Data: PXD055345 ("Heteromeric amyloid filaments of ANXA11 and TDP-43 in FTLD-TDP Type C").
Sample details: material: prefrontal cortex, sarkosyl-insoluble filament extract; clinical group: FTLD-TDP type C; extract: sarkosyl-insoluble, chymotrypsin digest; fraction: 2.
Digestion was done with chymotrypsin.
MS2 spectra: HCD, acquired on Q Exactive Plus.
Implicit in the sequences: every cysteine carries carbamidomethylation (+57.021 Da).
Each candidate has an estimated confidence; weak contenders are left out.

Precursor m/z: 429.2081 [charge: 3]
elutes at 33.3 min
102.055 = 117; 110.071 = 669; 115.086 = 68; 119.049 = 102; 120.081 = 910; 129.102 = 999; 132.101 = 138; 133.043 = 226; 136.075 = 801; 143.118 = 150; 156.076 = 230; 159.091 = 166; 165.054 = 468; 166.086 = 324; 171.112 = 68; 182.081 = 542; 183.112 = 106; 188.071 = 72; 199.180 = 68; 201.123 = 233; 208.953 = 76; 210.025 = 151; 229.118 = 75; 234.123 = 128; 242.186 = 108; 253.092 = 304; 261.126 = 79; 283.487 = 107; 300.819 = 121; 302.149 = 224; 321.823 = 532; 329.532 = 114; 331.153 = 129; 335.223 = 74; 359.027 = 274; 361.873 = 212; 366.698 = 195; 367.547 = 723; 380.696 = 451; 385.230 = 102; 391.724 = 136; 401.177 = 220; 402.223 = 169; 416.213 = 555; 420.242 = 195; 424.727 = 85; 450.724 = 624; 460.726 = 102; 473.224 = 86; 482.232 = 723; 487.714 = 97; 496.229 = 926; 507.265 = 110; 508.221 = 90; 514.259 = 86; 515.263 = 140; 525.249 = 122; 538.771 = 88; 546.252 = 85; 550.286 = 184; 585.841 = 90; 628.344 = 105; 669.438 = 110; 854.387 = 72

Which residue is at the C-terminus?
Residue: tyrosine (Y).

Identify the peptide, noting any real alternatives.
HDTRIHACLY [99%]

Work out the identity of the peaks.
[(110.071, "Imm-H"), (133.043, "Imm-C(cam)"), (136.075, "Imm-Y"), (182.081, "y1"), (253.092, "b2"), (380.696, "b6(2+)"), (416.213, "b7(2+)"), (487.714, "b8-17(2+)"), (496.229, "b8(2+)"), (508.221, "y4-18")]

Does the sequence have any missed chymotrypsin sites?
1 (after L9).

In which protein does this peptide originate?
Septin-11 (SEPTIN11, Q9NVA2), residues 143 to 152.

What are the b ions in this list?
b2, b6, b7 and b8.

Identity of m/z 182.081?
Identity of m/z 182.081: y1 - the last residue (Y), charge 1+.